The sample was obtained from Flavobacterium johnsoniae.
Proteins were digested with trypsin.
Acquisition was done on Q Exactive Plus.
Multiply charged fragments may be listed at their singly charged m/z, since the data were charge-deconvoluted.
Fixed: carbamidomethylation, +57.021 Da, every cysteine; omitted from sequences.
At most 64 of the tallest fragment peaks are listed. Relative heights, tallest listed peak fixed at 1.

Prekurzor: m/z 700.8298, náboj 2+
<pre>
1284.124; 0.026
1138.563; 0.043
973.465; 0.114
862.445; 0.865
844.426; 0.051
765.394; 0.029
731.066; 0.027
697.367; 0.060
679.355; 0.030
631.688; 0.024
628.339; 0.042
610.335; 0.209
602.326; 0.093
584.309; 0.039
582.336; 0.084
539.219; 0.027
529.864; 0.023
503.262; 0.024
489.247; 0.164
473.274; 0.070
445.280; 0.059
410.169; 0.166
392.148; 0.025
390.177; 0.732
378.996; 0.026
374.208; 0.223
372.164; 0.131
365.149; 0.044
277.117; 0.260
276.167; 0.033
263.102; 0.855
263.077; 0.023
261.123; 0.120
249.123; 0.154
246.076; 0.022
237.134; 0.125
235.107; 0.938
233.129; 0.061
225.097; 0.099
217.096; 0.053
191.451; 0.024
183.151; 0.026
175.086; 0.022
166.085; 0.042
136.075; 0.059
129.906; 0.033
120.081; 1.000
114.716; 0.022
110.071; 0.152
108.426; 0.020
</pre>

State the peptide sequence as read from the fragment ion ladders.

Precursor record: m/z 700.8298 | charge 2+ | neutral mass 1399.645 Da.

y series read C-terminus first; origin at water plus a proton (19.018):
y1 166.085: +147.067 = F
y3 390.177: +224.092 = perhaps H + S (order unknown)
y4 489.247: +99.070 = V
y5 602.326: +113.079 = L/I
y6 765.394: +163.068 = Y
y7 862.445: +97.051 = P
y9 1138.563: +276.118 = perhaps E + F (order unknown)
Gap between the last y ion and the whole peptide (MH+): 262.09 = perhaps D + F, or M + M (order unknown)

b series, N-terminal residue first, counted from a proton (1.007):
b2 263.102: +262.095 = perhaps D + F, or M + M (order unknown)
b3 410.169: +147.067 = F
b4 539.219: +129.050 = E

These singly charged ions give only part of the sequence: {262.095}FEPYLV{224.092}F. Read L as L or I.

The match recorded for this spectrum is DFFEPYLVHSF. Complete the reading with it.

262.095: DF, 262.095 by calculation
224.092: HS, 224.091 by calculation
The whole peptide comes to 1399.645 Da, against 1399.645 measured.

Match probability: 0.99
Fragment assignments:
ion	m/z
imm. H	110.071
imm. F	120.081
imm. Y	136.075
y1	166.085
int(HS)	225.097
int(PY-CO)	233.129
a2	235.107
int(VH)	237.134
int(FE-CO)	249.123
int(PY)	261.123
b2	263.102
int(FE)	277.117
y3-H2O	372.164
int(PYL)	374.208
y3	390.177
b3	410.169
int(PYLV)	473.274
y4	489.247
b4	539.219
y5-H2O	584.309
y5	602.326
int(PYLVH)	610.335
int(PYLVHS)	697.367
y6	765.394
y7-H2O	844.426
y7	862.445
y8-H2O	973.465
y9	1138.563